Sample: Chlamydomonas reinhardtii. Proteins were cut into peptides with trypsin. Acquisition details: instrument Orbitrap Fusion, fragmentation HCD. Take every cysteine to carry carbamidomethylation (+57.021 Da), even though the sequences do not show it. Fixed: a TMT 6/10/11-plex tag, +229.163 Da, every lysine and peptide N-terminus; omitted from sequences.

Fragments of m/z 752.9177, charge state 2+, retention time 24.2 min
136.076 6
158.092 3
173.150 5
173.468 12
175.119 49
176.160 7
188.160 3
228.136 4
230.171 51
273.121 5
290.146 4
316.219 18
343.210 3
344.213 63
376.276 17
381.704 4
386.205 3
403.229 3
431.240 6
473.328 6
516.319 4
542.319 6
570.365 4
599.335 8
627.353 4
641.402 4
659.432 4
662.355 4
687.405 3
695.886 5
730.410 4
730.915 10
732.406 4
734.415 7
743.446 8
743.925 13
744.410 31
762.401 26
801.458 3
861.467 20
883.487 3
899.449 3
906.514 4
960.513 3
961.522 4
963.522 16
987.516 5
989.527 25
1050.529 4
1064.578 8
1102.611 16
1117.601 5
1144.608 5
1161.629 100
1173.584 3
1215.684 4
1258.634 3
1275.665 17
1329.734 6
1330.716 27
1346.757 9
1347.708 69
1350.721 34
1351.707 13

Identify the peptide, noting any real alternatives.
1. NPTGYVQLIDR, 0.99

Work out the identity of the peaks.
Y immonium = 136.076, y1-17 = 158.092, y1 = 175.119, VQ internal = 228.136, whole tag = 230.171, y2-17 = 273.121, y2 = 290.146, a1 = 316.219, b1 = 344.213, y3-17 = 386.205, y3 = 403.229, y4 = 516.319, b3 = 542.319, b4 = 599.335, y5-17 = 627.353, y6 = 743.446, p-18^2+ = 743.925, p-17^2+ = 744.410, b5 = 762.401, b6 = 861.467, y7 = 906.514, y8 = 963.522, b7 = 989.527, y9 = 1064.578, b8 = 1102.611, y10-17 = 1144.608, y10 = 1161.629, b9 = 1215.684, b10 = 1330.716

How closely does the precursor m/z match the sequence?
Referenced to the computed m/z of 752.9197, the error is -2.6 ppm.

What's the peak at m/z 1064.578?
For m/z 1064.578, the assignment is y9: the last 9 residues (TGYVQLIDR), charge 1+.